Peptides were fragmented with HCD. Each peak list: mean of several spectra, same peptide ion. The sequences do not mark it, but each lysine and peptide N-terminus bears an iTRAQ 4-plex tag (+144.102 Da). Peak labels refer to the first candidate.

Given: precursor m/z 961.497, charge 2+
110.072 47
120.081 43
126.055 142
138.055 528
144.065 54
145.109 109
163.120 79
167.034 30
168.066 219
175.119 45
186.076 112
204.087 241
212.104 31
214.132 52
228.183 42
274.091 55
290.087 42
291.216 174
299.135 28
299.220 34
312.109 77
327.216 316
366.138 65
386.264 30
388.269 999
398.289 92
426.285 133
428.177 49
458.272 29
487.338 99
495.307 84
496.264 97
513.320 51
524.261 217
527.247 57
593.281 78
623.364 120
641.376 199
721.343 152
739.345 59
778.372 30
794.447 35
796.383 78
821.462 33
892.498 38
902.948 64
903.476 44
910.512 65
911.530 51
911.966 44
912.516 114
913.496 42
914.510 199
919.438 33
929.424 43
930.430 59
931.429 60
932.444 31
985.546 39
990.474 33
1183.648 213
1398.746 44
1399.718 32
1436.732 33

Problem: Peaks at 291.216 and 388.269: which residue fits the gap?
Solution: The interval measures 97.053 and matches proline (P), residue mass 97.053.

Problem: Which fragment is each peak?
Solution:
* 291.216 = y1
* 388.269 = y2
* 487.338 = y3
* 914.510 = y7
* 985.546 = y8
* 1183.648 = y10
* 1398.746 = y12
* 312.109 = b1
* 524.261 = b3
* 327.216 = b2-H3PO4
* 426.285 = b3-H3PO4
* 513.320 = b4-H3PO4
* 593.281 = b4-H2O
* 641.376 = b5-H3PO4
* 721.343 = b5-H2O
* 919.438 = b7-H2O
* 910.512 = b8-H3PO4
* 990.474 = b8-H2O
* 496.264 = a3
* 912.516 = prec-H3PO4^2
* 212.104 = int PN
* 299.135 = int PNS
* 428.177 = int PNSE
* 527.247 = int PNSEV
* 145.109 = tag ion
* 911.530 = b8-H3PO4 M+1

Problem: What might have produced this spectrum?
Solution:
- S[+79.9663]LVSQPTAPNSEVPK 99%

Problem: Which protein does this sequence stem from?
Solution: FERM, ARHGEF and pleckstrin domain-containing protein 1 (Farp1, F8VPU2), residues 373 to 387.

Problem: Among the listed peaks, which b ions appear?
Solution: b1 and b3.